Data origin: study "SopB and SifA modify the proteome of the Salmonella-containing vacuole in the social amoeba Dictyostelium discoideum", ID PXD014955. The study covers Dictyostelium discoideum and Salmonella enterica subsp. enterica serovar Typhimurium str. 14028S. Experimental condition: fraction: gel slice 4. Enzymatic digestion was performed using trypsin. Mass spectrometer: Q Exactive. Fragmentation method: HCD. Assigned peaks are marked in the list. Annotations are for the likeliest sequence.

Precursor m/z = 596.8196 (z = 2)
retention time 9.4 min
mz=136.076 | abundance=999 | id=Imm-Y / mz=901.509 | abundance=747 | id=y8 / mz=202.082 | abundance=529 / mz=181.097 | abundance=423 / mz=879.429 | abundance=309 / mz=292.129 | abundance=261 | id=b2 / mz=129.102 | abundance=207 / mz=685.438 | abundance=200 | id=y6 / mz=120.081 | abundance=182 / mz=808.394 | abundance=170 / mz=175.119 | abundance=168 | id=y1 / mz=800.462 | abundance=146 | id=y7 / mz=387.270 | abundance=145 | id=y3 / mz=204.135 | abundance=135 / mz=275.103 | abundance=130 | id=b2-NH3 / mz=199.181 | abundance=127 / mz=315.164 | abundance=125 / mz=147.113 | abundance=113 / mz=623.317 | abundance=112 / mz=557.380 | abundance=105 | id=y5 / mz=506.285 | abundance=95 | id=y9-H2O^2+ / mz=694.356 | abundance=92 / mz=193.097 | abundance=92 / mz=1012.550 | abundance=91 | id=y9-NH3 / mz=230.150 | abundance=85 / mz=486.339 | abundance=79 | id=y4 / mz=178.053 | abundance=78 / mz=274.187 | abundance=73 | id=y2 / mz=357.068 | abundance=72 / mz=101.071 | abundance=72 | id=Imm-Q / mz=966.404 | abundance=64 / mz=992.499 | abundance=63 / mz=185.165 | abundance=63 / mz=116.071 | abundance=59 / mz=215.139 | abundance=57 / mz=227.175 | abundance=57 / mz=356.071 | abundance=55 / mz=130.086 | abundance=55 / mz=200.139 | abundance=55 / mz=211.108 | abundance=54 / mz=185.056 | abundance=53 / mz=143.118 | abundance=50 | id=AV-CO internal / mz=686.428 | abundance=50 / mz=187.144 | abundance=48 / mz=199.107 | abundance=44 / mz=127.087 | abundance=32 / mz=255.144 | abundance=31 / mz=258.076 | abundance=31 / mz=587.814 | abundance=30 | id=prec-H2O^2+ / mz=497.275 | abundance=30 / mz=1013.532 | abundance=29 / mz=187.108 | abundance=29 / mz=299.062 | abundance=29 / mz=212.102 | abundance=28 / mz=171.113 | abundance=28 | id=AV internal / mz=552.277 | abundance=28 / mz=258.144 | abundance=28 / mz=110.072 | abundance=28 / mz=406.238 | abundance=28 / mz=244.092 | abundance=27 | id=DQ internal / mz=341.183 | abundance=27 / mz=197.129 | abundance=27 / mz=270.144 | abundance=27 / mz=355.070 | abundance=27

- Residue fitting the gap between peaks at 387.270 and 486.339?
  Spacing 99.069 -> valine (V), residue mass 99.068.

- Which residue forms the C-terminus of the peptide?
  R (arginine).

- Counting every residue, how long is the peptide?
  Peptide length = 10 residues.

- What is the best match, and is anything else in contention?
  YQTDQAVIVR, 99%